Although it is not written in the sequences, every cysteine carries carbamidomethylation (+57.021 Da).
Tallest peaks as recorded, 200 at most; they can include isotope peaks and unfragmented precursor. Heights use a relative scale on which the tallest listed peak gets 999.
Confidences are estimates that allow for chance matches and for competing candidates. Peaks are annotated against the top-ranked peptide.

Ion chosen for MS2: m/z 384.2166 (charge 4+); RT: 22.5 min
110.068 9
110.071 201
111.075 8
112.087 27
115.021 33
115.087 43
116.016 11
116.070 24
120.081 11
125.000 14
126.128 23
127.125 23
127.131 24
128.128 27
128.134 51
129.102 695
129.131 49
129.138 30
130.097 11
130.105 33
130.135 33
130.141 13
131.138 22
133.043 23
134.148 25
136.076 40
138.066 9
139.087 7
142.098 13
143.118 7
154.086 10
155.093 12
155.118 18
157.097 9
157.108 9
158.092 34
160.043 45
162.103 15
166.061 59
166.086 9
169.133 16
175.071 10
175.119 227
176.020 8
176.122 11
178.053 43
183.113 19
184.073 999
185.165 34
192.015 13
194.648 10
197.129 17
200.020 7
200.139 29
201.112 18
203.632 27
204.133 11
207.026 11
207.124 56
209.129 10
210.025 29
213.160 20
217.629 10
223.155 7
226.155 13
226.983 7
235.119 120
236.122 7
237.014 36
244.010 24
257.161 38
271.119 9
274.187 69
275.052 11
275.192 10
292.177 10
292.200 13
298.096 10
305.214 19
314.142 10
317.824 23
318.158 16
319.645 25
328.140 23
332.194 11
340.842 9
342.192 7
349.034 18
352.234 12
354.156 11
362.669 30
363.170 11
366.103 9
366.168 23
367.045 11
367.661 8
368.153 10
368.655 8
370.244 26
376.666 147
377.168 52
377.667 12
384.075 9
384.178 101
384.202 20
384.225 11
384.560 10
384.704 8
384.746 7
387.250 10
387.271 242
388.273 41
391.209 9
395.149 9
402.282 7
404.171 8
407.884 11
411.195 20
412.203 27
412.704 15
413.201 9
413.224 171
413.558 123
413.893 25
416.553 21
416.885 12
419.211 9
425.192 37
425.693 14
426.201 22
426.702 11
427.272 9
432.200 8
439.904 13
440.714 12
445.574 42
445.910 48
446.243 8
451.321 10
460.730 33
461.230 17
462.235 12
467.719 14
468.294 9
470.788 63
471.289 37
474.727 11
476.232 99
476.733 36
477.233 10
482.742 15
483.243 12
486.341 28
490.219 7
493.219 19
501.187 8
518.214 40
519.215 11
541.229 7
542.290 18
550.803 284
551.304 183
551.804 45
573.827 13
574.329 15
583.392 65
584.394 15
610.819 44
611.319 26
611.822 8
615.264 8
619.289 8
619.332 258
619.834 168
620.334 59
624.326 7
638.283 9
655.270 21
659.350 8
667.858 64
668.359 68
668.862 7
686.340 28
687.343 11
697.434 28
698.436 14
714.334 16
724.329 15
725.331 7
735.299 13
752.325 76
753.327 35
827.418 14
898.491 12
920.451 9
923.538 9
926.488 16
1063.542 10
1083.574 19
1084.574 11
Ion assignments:
175.119  y1
274.187  y2
387.271  y3
486.341  y4
583.392  y5
292.200  y5²⁺
697.434  y6
427.272  y7²⁺
470.788  y8²⁺
550.803  y9²⁺
619.332  y10²⁺
413.224  y10³⁺
667.858  y11²⁺
445.574  y11³⁺
200.139  b2
217.629  b4²⁺
419.211  b7²⁺
476.232  b8²⁺
317.824  b8³⁺
157.108  y1-H2O
158.092  y1-NH3
257.161  y2-NH3
370.244  y3-NH3
923.538  y8-NH3
1083.574  y9-NH3
542.290  y9-NH3²⁺
610.819  y10-NH3²⁺
659.350  y11-NH3²⁺
183.113  b2-NH3
467.719  b8-NH3²⁺
395.149  int(PHC)
404.171  int(CSR)
518.214  int(CSRN)
541.229  int(HCSR)
638.283  int(PHCSR)
752.325  int(PHCSRN)
110.071  imm(H)
112.087  imm(R-NH3)
133.043  imm(C(cam))
111.075  imm(H) iso1
176.122  y1 iso1
275.192  y2 iso1
318.158  b8³⁺ iso1
388.273  y3 iso1
413.558  y10³⁺ iso1
413.893  y10³⁺ iso2
445.910  y11³⁺ iso1
446.243  y11³⁺ iso2
471.289  y8²⁺ iso1
476.733  b8²⁺ iso1
477.233  b8²⁺ iso2
519.215  int(CSRN) iso1
551.304  y9²⁺ iso1
551.804  y9²⁺ iso2
584.394  y5 iso1
611.319  y10-NH3²⁺ iso1
611.822  y10-NH3²⁺ iso2
619.834  y10²⁺ iso1
620.334  y10²⁺ iso2
668.359  y11²⁺ iso1
668.862  y11²⁺ iso2
698.436  y6 iso1
753.327  int(PHCSRN) iso1
1084.574  y9-NH3 iso1
Possible identities: {"AKPHCSRNPVLVR": "very high"}
Modifications: only the fixed ones
Molecular formula: C65H112N24O17S
Theoretical neutral mass: 1532.8358 Da
Precursor error: +1.0 ppm
Explained intensity: 44%
Cleavages seen: 11 of 12
Order not fixed by the main ion series: A1-K2

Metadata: The study covers Acyrthosiphon pisum and Mus musculus. Enzyme used for proteolysis: trypsin. Fragmentation technique: HCD.